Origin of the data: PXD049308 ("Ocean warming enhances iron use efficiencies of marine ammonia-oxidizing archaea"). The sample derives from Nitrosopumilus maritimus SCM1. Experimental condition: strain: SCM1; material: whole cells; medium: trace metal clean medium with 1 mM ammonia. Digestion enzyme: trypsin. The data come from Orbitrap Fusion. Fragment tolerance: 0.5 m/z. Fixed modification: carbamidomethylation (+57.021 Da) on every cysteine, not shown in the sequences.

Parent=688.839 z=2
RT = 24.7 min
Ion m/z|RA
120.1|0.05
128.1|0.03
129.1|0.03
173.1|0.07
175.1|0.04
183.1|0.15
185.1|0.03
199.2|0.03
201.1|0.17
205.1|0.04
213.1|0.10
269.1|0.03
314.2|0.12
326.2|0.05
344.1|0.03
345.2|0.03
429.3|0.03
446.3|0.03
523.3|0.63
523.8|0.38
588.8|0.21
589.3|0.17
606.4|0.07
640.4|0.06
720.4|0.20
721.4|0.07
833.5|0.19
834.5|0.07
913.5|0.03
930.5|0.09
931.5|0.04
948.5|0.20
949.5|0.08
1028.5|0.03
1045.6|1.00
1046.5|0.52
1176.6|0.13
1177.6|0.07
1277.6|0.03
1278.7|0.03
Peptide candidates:
  VTMPDINCTGIR - 0.99
PTMs: only the fixed ones | Molecular formula: C56H97N17O19S2 | Monoisotopic mass: 1375.6588 Da | Intensity explained: 80% | From protein: Homoserine dehydrogenase (Nmar_0696, A9A4A3) | Measured neutral mass: 1375.663 Da | Order not fixed by the main ion series: G10-I11
Peak assignments: a2 = 173.1; y1 = 175.1; b2-H2O = 183.1; b2 = 201.1; b3-H2O = 314.2; y3 = 345.2; y4 = 446.3; y9^2 = 523.3; y10^2 = 588.8; y5 = 606.4; y6 = 720.4; y6 M+1 = 721.4; y7 = 833.5; y7 M+1 = 834.5; b8-H2O = 913.5; y8-H2O = 930.5; y8 = 948.5; y8 M+1 = 949.5; y9-NH3 = 1028.5; y9 = 1045.6; y9 M+1 = 1046.5; y10 = 1176.6; y10 M+1 = 1177.6; y11 = 1277.6; y11 M+1 = 1278.7